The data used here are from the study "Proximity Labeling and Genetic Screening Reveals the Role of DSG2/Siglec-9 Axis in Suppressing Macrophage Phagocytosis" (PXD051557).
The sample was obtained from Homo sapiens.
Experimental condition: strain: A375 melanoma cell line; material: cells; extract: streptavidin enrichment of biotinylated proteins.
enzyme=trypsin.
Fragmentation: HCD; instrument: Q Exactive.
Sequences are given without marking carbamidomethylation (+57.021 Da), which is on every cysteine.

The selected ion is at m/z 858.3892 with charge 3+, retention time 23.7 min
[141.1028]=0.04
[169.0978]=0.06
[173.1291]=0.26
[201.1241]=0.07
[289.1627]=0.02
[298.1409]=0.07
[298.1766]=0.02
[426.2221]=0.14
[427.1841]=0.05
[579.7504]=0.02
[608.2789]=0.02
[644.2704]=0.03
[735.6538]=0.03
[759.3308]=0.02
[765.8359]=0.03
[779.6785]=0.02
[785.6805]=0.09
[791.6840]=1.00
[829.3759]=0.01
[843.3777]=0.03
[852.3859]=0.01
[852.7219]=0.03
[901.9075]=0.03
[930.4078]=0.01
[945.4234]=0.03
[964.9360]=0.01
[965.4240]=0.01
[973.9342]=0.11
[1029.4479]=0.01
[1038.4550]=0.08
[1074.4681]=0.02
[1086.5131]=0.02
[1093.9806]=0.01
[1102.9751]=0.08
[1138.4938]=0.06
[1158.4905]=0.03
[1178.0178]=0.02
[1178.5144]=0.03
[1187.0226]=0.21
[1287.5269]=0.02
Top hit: SLPAEEGSSGKKDEGGGGSSSQDHGGR [99%]
Modifications: none
Monoisotopic mass: 2572.1386 Da
Error: +2.8 ppm
Intensity explained: 94%
Backbone bonds with an ion: 15 of 26
Source protein: G patch domain-containing protein 8 (GPATCH8, Q9UKJ3)
Organism: Homo sapiens
Measured neutral mass: 2572.146 Da
Ion assignments:
ion	m/z
y25+++	791.6840
a2	173.1291
y25++	1187.0226
y4	426.2221
y21++	973.9342
y23++	1102.9751
y22++	1038.4550
b2	201.1241
internal PAE	298.1409
internal PA	169.0978
y24++	1138.4938
internal PAEE	427.1841
internal PA-CO	141.1028
y8	843.3777
y25-NH3++	1178.5144
y16++	765.8359
y13	1158.4905
y19++	901.9075
y14++	644.2704
precursor-NH3+++	852.7219
y20++	945.4234
y3	289.1627
y24+++	759.3308
b23++	1074.4681
y13++	579.7504
b3	298.1766
y25-H2O++	1178.0178
y14	1287.5269
y9	930.4078
y21-NH3++	965.4240
y26+++	829.3759
y22-H2O++	1029.4479
y21-H2O++	964.9360
y23-H2O++	1093.9806
precursor-H2O+++	852.3859